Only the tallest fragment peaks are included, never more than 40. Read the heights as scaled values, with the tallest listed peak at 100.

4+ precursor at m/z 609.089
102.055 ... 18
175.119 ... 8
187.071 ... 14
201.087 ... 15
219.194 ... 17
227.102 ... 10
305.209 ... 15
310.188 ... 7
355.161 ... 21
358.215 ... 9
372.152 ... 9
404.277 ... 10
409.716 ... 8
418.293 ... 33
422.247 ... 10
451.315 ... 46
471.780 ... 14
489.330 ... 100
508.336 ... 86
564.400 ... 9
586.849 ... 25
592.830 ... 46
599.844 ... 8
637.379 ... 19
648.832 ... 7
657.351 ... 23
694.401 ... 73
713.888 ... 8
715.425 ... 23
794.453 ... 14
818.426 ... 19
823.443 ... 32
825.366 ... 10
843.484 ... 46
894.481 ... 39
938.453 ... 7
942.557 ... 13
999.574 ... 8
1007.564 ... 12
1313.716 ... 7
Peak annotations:
  451.315 y1
  508.336 y2
  637.379 y3
  694.401 y4
  823.443 y5
  894.481 y6
  1007.564 y7
  418.293 b1
  489.330 b2
  715.425 b4
  843.484 b5
  942.557 b6
  999.574 b7
  310.188 y3-H2O 2+
  187.071 int. EG
  201.087 int. AE
  227.102 int. PE
  355.161 int. PEQ
  372.152 int. GNAE
  102.055 imm(E)
  305.209 intact tag
Best candidate: [+304.2054]-LAPEQVGNAELLAEGEGK[+304.2054]
Posterior probability: 99%
Modified residues: an iTRAQ 8-plex tag on the N-terminus and an iTRAQ 8-plex tag on K18
Molecular formula: C92[13C]14H177N27[15N]2O35
Backbone bonds with an ion: 13 of 17
Protein match: cysteine--tRNA ligase (PHATRDRAFT_26346, B7FUX6)
Position in protein: 193-210
Species: Phaeodactylum tricornutum
Neutral mass: 2432.327 Da
Order taken from the database: P3-E4, N8-L11

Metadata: The sample was sourced from Phaeodactylum tricornutum. The sample: material: cells. Proteolytic enzyme: trypsin. Instrument | LTQ Orbitrap Velos.